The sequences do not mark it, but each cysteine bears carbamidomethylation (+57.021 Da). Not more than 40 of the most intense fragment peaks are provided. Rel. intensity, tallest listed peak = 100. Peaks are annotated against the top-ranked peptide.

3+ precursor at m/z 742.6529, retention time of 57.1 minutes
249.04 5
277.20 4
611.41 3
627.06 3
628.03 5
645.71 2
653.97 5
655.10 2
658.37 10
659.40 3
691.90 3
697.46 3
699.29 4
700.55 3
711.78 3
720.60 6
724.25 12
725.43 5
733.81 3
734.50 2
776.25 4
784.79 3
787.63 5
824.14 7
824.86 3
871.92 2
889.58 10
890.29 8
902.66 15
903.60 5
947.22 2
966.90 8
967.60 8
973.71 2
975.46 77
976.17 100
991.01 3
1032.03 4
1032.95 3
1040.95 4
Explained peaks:
975.46 y17^2+
902.66 y7
658.37 y5
967.60 b8
824.14 y14^2+
720.60 b13^2+
787.63 y6
903.60 y7 isotope
277.20 b2
991.01 b17^2+
659.40 y5 isotope
947.22 y16^2+
973.71 y8
Peptide: YIGDMYSHDGNADEPEWVK - 0.99
Chemical formula: C98H136N24O34S
Protein match: Calumenin (Calu, O35887)
Position in protein: 213-231

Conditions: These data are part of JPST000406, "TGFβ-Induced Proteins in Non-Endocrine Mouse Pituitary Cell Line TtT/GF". Taxonomy: Mus musculus. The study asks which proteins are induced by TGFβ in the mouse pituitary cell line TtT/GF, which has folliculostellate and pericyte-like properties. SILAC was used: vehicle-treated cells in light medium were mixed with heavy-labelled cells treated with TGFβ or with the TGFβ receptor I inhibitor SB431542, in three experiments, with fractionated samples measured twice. Conditions of this sample: strain: TtT/GF; material: cultured cells; silac mix: vehicle (light) and SB431542 TGFβ receptor I inhibitor (heavy); fraction: fraction 3. Proteins were subjected to digestion with trypsin. Mass spectrometer used: LTQ Orbitrap. MS2 resolution: low (0.5 m/z tolerance).